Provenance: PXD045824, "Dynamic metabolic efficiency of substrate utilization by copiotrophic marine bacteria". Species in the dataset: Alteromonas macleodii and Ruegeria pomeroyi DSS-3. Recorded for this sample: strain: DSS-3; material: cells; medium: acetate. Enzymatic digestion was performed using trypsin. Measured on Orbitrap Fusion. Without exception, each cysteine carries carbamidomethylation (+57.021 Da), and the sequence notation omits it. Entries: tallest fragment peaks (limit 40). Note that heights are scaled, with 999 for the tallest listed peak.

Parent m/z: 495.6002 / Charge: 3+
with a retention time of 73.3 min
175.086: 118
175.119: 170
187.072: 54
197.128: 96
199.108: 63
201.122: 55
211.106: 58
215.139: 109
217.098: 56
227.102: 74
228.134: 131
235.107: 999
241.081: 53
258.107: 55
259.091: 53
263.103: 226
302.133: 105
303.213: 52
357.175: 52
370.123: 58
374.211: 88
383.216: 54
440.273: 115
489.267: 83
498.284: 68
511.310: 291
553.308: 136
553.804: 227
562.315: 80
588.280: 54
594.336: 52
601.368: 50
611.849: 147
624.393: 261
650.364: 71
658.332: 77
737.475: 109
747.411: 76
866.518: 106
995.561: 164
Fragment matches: 228.134 VQ internal | 235.107 a2 | 241.081 EE-H2O internal | 258.107 QE internal | 259.091 EE internal | 263.103 b2 | 303.213 y2 | 357.175 VQE internal | 440.273 y3 | 498.284 y8²⁺ | 511.310 y4 | 553.308 y9-H2O²⁺ | 553.804 y9-NH3²⁺ | 562.315 y9²⁺ | 611.849 y10²⁺ | 624.393 y5 | 737.475 y6 | 866.518 y7 | 995.561 y8
ID: DFVQEEIIAHRK (confident)
Mods: none
Calculated monoisotopic mass: 1483.7783 Da
Explained intensity: 67%
Backbone bonds with an ion: 9 of 11
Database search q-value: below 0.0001
Source protein: Transcriptional regulator, LysR family (SPO1872, Q5LS96)
Protein positions: 292-303
Measured neutral mass: 1483.779 Da
Stretches of unproven order: D1-F2, R11-K12